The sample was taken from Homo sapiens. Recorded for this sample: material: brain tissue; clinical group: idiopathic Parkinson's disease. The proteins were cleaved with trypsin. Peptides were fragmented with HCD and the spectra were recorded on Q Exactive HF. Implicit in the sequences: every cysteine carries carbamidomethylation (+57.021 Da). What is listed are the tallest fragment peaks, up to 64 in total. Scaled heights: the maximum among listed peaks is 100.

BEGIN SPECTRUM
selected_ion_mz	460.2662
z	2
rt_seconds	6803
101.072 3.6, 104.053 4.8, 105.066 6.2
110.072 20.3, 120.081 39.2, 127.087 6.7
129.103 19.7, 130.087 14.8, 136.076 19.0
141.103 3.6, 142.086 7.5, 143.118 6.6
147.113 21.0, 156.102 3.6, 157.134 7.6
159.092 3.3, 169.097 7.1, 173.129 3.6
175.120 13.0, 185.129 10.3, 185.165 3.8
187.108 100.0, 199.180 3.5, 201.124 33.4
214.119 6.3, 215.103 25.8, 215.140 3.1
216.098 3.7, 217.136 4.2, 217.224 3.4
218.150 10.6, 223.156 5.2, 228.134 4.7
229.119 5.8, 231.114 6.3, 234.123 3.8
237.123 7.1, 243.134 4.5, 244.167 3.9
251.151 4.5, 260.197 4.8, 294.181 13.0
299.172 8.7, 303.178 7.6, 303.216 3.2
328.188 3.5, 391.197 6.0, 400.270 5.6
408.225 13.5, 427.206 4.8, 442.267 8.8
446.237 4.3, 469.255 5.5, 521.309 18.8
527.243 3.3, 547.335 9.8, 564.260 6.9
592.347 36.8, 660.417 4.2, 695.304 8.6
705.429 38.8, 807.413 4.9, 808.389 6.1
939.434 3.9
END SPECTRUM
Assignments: y1+ 147.11, y2+ 294.18, y3+ 408.23, y4+ 521.31, y5+ 592.35, y6+ 705.43, b2+ 215.10, b3+ 328.19, y1-H2O+ 129.10, y1-NH3+ 130.09, y3-NH3+ 391.20, a2+ 187.11, internal IA-CO 157.13, internal IA 185.13, internal LN 228.13, internal ALN 299.17, imm F 120.08
ID: DVIALNFK - secure, 99%
Chemical formula: C43H70N10O12
Share of listed intensity explained: 55%
Backbone bonds with an ion: 6 of 7
Protein match: Contactin-associated protein-like 2 (CNTNAP2, Q9UHC6)
Position in protein: 210-217
Protein's organism: Homo sapiens
Observed mass: 918.518 Da
Order not shown by the fragments: D1-V2
Likely interfering peptide: DIVNMLMHHDR [z=3] - y1+ 175.12, b2+ 229.12, y3+ 427.21, y5+ 695.30, y6+ 808.39, y7+ 939.43